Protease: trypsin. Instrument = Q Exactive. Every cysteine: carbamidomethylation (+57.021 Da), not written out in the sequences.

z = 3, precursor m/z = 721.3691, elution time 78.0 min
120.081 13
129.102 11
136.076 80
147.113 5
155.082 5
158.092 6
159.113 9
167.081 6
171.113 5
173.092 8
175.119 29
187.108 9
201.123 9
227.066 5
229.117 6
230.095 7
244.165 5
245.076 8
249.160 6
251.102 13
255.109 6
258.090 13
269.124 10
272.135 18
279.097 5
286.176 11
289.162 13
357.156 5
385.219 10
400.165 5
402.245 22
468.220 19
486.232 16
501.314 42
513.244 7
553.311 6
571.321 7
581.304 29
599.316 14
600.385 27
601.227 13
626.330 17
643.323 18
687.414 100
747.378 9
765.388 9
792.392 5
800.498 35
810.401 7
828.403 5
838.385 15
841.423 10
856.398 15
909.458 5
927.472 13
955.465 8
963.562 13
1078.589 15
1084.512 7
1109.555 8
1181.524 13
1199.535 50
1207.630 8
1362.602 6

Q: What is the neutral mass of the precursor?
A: The calculation (m/z − 1.00728) × 3 returns 2161.085 Da.

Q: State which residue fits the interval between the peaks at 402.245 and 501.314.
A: The match is valine (V): gap 99.069, residue mass 99.068.

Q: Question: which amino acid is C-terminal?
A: The residue is arginine (R).

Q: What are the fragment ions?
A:
  175.12 y1
  289.16 y2
  402.25 y3
  501.31 y4
  600.39 y5
  687.41 y6
  800.50 y7
  963.56 y8
  1078.59 y9
  1207.63 y10
  486.23 b4
  599.32 b5
  856.40 b7
  955.47 b8
  1084.51 b9
  1199.54 b10
  1362.60 b11
  158.09 y1-NH3
  272.14 y2-NH3
  385.22 y3-NH3
  468.22 b4-H2O
  581.30 b5-H2O
  838.39 b7-H2O
  1181.52 b10-H2O
  173.09 a2
  571.32 a5
  828.40 a7
  927.47 a8
  159.11 internal-SV-CO
  187.11 internal-SV
  201.12 internal-LS
  227.07 internal-ED-H2O
  229.12 internal-VE
  230.10 internal-PC-CO
  245.08 internal-ED
  251.10 internal-DY-CO
  258.09 internal-PC
  279.10 internal-DY
  286.18 internal-SVV
  601.23 internal-PCVED
  136.08 imm(Y)

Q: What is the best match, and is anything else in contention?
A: EAERLPCVEDYLSVVLNR
ID confidence: 0.99

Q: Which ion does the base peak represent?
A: The ion y6 gives the peak at m/z 687.414; it corresponds to the last 6 residues (SVVLNR), charge 1+.

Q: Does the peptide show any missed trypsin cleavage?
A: 1, on the C-terminal side of R4.

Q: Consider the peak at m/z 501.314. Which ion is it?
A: The peak at m/z 501.314 comes from y4, that is, the last 4 residues (VLNR), charge 1+.

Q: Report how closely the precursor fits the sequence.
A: Using the theoretical m/z of 721.3685, one obtains an error of +0.8 ppm.